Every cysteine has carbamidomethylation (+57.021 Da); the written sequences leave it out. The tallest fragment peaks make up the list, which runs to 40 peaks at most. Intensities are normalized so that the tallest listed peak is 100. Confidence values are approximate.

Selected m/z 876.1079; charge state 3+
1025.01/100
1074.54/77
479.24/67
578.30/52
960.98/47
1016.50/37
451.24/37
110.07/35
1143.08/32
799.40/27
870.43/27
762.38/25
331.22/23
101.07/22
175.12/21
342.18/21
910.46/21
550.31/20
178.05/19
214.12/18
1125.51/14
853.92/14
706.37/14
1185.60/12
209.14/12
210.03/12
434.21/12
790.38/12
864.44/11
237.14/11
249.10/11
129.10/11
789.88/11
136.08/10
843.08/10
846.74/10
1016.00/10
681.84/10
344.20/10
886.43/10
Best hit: VNQHVQTLQSECSVLSENLERR
Probability correct: 0.99
Modifications: only the fixed ones
Mass error: +3.4 ppm
Explained intensity: 82%
Backbone bonds with an ion: 13 of 21
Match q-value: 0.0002
Source protein: Testis-specific serine kinase substrate (Tsks, O54887)
Location: 155-176
Annotated peaks:
| m/z | ion |
|---|---|
| 175.12 | y1 |
| 331.22 | y2 |
| 344.20 | y5++ |
| 681.84 | y11++ |
| 789.88 | y13++ |
| 853.92 | y14++ |
| 910.46 | y15++ |
| 960.98 | y16++ |
| 1025.01 | y17++ |
| 1074.54 | y18++ |
| 1143.08 | y19++ |
| 762.38 | y19+++ |
| 843.08 | y21+++ |
| 214.12 | b2 |
| 342.18 | b3 |
| 479.24 | b4 |
| 578.30 | b5 |
| 706.37 | b6 |
| 886.43 | y7-NH3 |
| 1016.00 | y17-H2O++ |
| 1016.50 | y17-NH3++ |
| 790.38 | b7-NH3 |
| 451.24 | a4 |
| 550.31 | a5 |
| 870.43 | precursor-NH3+++ |
| 101.07 | Imm-Q |
| 110.07 | Imm-H |

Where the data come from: Material from Mus musculus was analysed. Experimental condition: strain: C57BL/6; material: testis lysate; treatment: anti-TSSK2 immunoprecipitation; extract: co-immunoprecipitation on Protein G beads. Peptides were generated by digestion with trypsin. Setup: Q Exactive HF, HCD.